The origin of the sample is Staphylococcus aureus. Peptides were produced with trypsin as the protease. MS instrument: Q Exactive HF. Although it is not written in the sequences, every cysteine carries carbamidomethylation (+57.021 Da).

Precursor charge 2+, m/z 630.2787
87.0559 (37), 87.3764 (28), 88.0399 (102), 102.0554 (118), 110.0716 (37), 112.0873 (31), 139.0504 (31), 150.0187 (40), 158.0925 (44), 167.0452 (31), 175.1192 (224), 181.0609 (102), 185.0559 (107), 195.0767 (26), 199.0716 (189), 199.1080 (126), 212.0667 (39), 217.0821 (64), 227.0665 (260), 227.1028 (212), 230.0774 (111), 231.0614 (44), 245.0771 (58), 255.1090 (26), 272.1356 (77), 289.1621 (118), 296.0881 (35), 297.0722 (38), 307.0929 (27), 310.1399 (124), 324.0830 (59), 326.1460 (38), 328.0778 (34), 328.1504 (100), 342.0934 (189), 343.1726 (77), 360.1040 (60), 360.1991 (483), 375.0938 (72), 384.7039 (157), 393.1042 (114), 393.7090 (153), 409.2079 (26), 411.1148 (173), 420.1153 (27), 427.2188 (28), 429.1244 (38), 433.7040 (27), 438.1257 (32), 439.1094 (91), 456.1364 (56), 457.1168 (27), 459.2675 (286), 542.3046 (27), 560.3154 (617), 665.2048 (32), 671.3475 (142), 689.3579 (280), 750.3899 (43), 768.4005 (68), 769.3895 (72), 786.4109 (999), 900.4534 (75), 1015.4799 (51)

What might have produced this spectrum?
1. EDDNPETVANR: 0.99

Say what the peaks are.
immonium N (87.0559), immonium D (88.0399), a1 (102.0554), immonium R-NH3 (112.0873), y1-NH3 (158.0925), y1 (175.1192), PE-CO internal (199.1080), a2 (217.0821), b2-H2O (227.0665), PE internal (227.1028), DN internal (230.0774), DD internal (231.0614), b2 (245.0771), y2-NH3 (272.1356), y2 (289.1621), PET-H2O internal (310.1399), PET internal (328.1504), b3-H2O (342.0934), y3-NH3 (343.1726), b3 (360.1040), y3 (360.1991), y7-H2O²⁺ (384.7039), y7²⁺ (393.7090), PETV internal (427.2188), b4-H2O (456.1364), b4-NH3 (457.1168), y4 (459.2675), y5-H2O (542.3046), y5 (560.3154), y6-H2O (671.3475), y6 (689.3579), y7-H2O (768.4005), y7-NH3 (769.3895), y7 (786.4109), y8 (900.4534), y9 (1015.4799)

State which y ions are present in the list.
y1, y2, y3, y4, y5, y6, y7, y8 and y9.

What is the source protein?
Adenylate kinase (adk, P65201), residues 161 to 171.

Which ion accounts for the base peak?
Identity of m/z 786.4109: y7 - the last 7 residues (PETVANR), charge 1+.

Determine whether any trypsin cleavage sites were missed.
The peptide contains none.